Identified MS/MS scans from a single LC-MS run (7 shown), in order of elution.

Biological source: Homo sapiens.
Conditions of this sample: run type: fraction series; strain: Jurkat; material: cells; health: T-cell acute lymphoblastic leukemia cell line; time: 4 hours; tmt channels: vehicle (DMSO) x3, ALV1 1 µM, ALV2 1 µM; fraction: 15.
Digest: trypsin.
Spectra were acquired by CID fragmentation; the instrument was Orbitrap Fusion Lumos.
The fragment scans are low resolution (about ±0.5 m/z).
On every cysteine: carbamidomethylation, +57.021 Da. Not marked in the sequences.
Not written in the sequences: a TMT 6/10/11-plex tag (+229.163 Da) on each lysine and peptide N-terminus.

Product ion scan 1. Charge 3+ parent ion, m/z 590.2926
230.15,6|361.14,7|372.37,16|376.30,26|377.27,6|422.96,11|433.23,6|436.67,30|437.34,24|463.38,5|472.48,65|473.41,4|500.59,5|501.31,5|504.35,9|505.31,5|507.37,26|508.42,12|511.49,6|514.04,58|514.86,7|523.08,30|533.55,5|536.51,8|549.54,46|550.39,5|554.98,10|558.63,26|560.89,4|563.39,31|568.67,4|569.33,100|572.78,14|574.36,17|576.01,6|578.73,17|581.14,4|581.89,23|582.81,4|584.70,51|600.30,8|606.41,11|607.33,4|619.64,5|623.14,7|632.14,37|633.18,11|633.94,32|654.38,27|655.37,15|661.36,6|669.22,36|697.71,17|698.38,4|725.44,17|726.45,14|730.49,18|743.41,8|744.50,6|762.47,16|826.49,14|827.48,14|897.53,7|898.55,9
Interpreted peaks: 372.37 -> b5++, 376.30 -> y1, 377.27 -> y1 13C, 436.67 -> b6++, 472.48 -> b7++, 507.37 -> y2, 508.42 -> y2 13C, 514.04 -> y7++, 523.08 -> b8++, 549.54 -> b9-H2O++, 558.63 -> b9++, 584.70 -> precursor-H2O+++, 606.41 -> b4, 607.33 -> b4 13C, 632.14 -> b10++, 654.38 -> y3, 655.37 -> y3 13C, 697.71 -> b11++, 725.44 -> y4, 743.41 -> b5, 826.49 -> y5, 897.53 -> y6
Leading candidate: SSSDHEATAM[Oxidation]MK
P(correct): 90%
Next best: SSSDHEATAMM[Oxidation]K (5%)
The fragments leave the site open.

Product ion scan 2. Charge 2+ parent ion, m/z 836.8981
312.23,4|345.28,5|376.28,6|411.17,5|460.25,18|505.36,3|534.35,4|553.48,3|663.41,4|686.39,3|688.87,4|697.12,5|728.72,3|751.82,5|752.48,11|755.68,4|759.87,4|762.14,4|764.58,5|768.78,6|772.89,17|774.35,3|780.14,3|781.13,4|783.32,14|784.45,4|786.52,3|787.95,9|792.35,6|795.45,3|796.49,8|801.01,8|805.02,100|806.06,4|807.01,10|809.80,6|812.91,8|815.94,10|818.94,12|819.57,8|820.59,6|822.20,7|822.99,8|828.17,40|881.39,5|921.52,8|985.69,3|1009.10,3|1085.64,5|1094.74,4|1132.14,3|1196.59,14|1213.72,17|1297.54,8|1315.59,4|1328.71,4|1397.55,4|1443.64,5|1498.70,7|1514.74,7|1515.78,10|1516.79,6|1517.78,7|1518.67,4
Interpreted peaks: 345.28 -> b1, 376.28 -> y1, 460.25 -> b2, 505.36 -> y2, 752.48 -> y4, 774.35 -> b5-H2O, 792.35 -> b5, 828.17 -> precursor-H2O++, 881.39 -> y5, 921.52 -> b6, 1085.64 -> y7, 1196.59 -> y8-NH3, 1213.72 -> y8, 1297.54 -> b9, 1328.71 -> y9
Leading candidate: DDQGFESCEK
P(correct): 99%
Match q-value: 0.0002

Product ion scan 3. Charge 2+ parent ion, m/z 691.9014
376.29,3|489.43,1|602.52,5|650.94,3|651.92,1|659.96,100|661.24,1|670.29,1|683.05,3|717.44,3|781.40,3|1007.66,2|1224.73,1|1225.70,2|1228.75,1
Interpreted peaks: 376.29 -> y1, 489.43 -> y2, 602.52 -> y3, 683.05 -> precursor-H2O++, 717.44 -> y4, 781.40 -> b5, 1007.66 -> b7
Leading candidate: TM[Oxidation]TSDILK
P(correct): 90%
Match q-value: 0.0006

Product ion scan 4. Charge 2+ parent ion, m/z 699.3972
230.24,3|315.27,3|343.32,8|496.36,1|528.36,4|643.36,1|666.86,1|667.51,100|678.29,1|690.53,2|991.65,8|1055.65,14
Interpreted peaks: 315.27 -> a1, 343.32 -> b1, 528.36 -> y7++, 1055.65 -> y7
Leading candidate: LPSYGM[Oxidation]QK
P(correct): 90%
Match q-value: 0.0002

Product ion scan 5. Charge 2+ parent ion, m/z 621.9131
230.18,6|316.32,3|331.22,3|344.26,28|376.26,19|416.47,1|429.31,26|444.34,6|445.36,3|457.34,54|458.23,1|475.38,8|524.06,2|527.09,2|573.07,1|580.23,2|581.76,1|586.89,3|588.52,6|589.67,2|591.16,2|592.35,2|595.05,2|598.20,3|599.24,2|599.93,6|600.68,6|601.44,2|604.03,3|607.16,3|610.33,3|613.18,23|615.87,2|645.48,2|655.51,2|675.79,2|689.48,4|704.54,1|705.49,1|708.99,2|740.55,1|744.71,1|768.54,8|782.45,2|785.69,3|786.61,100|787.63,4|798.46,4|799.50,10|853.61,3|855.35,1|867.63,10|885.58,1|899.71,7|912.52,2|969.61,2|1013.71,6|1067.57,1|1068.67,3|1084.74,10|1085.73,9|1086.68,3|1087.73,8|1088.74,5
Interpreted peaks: 316.32 -> a1, 344.26 -> b1, 376.26 -> y1, 429.31 -> a2, 457.34 -> b2, 458.23 -> b2 13C, 475.38 -> y2, 588.52 -> y3, 589.67 -> y3 13C, 613.18 -> precursor-H2O++, 655.51 -> b4, 689.48 -> y4, 786.61 -> y5, 787.63 -> y5 13C, 867.63 -> b6, 899.71 -> y6
Leading candidate: NIPTLVK
P(correct): 99%
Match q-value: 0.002

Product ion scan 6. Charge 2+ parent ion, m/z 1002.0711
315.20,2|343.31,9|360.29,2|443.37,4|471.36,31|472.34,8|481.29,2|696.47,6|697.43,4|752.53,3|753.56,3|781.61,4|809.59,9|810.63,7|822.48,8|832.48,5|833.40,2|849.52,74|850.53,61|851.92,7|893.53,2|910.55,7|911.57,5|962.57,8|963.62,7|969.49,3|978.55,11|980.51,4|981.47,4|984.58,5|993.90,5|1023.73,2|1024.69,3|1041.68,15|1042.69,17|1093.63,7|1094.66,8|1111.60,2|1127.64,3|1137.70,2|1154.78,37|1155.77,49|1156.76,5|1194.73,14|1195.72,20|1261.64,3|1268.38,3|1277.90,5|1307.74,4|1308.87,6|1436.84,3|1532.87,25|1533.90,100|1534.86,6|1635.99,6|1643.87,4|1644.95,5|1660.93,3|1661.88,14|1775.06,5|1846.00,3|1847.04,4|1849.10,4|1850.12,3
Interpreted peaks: 315.20 -> a1, 343.31 -> b1, 443.37 -> a2, 471.36 -> b2, 472.34 -> b2 13C, 696.47 -> b4, 752.53 -> y7, 781.61 -> a5, 809.59 -> b5, 832.48 -> y8-NH3, 833.40 -> y8-NH3 13C, 849.52 -> y8, 893.53 -> b6-NH3, 910.55 -> b6, 911.57 -> b6 13C, 962.57 -> y9, 1023.73 -> b7-H2O, 1024.69 -> b7-NH3, 1041.68 -> b7, 1093.63 -> y10, 1137.70 -> b8-NH3, 1154.78 -> b8, 1194.73 -> y11, 1307.74 -> y12, 1532.87 -> y14, 1643.87 -> y15-NH3, 1660.93 -> y15
Leading candidate: LQPQITMIPPSAQPPR
P(correct): 99%
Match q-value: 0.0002

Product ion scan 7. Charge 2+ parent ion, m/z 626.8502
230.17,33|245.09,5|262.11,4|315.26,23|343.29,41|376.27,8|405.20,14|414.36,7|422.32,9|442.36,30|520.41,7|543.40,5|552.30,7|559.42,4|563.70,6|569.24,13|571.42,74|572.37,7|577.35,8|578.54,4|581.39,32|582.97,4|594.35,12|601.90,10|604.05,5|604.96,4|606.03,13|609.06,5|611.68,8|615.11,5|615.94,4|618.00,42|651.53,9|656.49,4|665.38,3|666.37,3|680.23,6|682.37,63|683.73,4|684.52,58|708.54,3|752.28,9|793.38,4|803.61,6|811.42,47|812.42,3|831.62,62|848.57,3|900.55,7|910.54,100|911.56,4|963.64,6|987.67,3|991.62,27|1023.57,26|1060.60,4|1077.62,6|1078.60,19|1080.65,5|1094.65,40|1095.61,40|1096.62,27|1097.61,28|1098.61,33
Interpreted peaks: 245.09 -> y2-NH3, 262.11 -> y2, 315.26 -> a1, 343.29 -> b1, 405.20 -> y3-NH3, 414.36 -> a2, 422.32 -> y3, 442.36 -> b2, 543.40 -> a3, 552.30 -> y4-NH3, 569.24 -> y4, 571.42 -> b3, 572.37 -> b3 13C, 618.00 -> precursor-H2O++, 656.49 -> a4, 665.38 -> y5-NH3, 682.37 -> y5, 684.52 -> b4, 793.38 -> y6-H2O, 803.61 -> a5, 811.42 -> y6, 812.42 -> y6 13C, 831.62 -> b5, 910.54 -> y7, 911.56 -> y7 13C, 963.64 -> a6, 991.62 -> b6, 1060.60 -> b7-H2O, 1078.60 -> b7
Leading candidate: LVELFCSR
P(correct): 99%
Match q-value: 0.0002